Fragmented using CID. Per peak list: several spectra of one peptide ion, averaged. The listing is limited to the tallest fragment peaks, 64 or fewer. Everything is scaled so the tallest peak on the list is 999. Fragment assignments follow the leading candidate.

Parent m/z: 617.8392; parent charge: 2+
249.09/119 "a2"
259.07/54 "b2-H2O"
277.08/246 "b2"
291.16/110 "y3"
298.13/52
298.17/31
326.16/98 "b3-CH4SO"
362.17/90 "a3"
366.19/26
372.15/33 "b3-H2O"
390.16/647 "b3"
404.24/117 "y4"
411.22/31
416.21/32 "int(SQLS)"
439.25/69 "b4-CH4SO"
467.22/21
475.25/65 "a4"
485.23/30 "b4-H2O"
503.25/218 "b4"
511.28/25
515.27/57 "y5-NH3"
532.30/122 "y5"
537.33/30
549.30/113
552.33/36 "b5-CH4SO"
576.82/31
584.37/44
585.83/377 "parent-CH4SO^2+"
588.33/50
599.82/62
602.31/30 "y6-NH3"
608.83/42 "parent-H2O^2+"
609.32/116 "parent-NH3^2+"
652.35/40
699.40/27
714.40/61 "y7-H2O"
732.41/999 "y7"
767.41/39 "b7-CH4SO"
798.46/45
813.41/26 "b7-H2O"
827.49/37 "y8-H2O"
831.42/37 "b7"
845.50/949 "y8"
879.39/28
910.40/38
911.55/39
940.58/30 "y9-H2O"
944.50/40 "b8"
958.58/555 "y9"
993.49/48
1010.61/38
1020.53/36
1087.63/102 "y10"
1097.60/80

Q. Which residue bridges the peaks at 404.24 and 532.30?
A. Here the gap is 128.06, a match for glutamine (Q) with its residue mass of 128.06.

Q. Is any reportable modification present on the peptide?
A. Yes, it is modified: oxidation on M1.

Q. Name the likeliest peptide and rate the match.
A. M[Oxidation]ELLLSQLSGK [0.99]

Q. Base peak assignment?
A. The peak at m/z 732.41 is assigned to y7, which represents the last 7 residues (LSQLSGK), charge 1+.